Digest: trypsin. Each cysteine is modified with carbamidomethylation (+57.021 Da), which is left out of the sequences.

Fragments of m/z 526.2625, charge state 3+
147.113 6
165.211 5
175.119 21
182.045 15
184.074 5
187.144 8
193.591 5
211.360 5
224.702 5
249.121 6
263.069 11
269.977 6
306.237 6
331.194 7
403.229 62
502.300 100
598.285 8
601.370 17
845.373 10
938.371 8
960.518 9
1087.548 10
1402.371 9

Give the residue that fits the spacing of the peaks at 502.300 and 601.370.
That is a gap of 99.070, so it matches valine (V) (residue mass 99.068).

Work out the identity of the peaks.
y_1 = 175.119; y_3 = 403.229; y_4 = 502.300; y_5 = 601.370; y_9 = 1087.548; b_2 = 263.069; b_7 = 845.373

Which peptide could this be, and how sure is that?
  DM[+15.9949]VKPEEMVVLDR - almost certain

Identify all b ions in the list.
b2 and b7.

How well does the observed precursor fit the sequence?
Theoretical m/z 526.2618; mass error +1.3 ppm.

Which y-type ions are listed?
y1, y3, y4, y5 and y9.

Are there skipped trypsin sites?
Zero missed sites.